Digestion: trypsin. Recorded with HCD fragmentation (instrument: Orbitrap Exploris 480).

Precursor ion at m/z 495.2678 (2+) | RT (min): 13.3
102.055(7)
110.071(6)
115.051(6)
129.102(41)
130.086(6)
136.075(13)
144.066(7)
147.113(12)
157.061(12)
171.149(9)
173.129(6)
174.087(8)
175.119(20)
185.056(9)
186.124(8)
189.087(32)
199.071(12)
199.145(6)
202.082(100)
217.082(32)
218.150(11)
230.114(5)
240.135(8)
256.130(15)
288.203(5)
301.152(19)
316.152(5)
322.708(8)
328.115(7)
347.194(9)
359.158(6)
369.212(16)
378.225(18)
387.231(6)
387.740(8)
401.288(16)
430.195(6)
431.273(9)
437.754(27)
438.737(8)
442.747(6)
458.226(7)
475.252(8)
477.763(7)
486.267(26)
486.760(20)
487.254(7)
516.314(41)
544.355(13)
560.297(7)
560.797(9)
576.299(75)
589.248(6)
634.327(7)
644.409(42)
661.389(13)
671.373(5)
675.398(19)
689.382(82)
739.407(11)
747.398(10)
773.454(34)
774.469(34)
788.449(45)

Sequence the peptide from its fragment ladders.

Neutral mass 988.521 Da (precursor m/z 495.2678, 2+).

y series, read from the C-terminus, beginning at water plus a proton (19.018):
y1 147.113: +128.095 = K
y2 218.150: +71.037 = A
y3 347.194: +129.044 = E
y4 475.252: +128.058 = Q
y5 576.299: +101.047 = T
y6 689.382: +113.083 = L/I
y7 788.449: +99.067 = V
From the last y ion up to MH+: 201.08 = a gap consistent with N + S

b ladder, read from the N-terminal end, beginning with a proton (1.007):
b2 202.082: +201.075 = a gap consistent with N + S
b3 301.152: +99.070 = V

Together the steps give [201.075]VLTQEAK, with each open stretch written as its mass. Read L as L or I.

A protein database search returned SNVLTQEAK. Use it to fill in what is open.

201.075 Da is SN, whose residues add up to 201.075.
Its calculated mass is 988.519 Da, and the precursor gives 988.521.

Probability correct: 99%
Fragment assignments: 202.082 -> b2 | 689.382 -> y6 | 576.299 -> y5 | 788.449 -> y7 | 129.102 -> y1-H2O | 486.267 -> parent-H2O^2+ | 486.760 -> parent-NH3^2+ | 301.152 -> b3 | 147.113 -> y1 | 218.150 -> y2 | 347.194 -> y3 | 185.056 -> b2-NH3 | 174.087 -> a2 | 475.252 -> y4 | 102.055 -> E immonium | 458.226 -> y4-NH3 | 430.195 -> int(TQEA) | 442.747 -> y8-H2O^2+ | 359.158 -> int(TQE) | 130.086 -> y1-NH3 | 671.373 -> y6-H2O | 230.114 -> int(TQ)